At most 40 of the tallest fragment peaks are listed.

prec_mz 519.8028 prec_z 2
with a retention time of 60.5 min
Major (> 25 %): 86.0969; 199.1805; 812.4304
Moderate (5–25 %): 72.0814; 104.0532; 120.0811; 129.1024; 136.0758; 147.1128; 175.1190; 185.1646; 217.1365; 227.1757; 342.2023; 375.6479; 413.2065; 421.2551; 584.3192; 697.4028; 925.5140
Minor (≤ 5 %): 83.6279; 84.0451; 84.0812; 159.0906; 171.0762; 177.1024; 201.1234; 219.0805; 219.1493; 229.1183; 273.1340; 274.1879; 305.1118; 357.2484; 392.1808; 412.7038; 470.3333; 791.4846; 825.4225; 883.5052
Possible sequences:
#1 LIDLYFVR, 99%
Mods: none | Formula: C51H79N11O12 | Calculated monoisotopic mass: 1037.5910 Da | Precursor error: +0.1 ppm | Explained intensity: 77% | Cleavages seen: 7 of 7 | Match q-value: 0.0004 | From protein: Trafficking protein particle complex subunit 5 (PSYICH_LOCUS6954, A0A9P0CT50) | Taxon: Psylliodes chrysocephalus | Order taken from the database: none
Marked peaks: 72.0814 imm V; 86.0969 imm L/I; 120.0811 imm F; 136.0758 imm Y; 175.1190 y1; 199.1805 a2; 201.1234 internal ID-CO; 227.1757 b2; 229.1183 internal ID; 274.1879 y2; 342.2023 b3; 392.1808 internal DLY; 421.2551 y3; 584.3192 y4; 697.4028 y5; 812.4304 y6; 925.5140 y7

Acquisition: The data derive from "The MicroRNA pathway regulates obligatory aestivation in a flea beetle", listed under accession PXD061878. Biological source: Psylliodes chrysocephalus. Experimental condition: material: whole body, adult females (pool of 4). Peptides were generated by digestion with trypsin. Tandem mass spectra were obtained on Q Exactive by means of HCD fragmentation.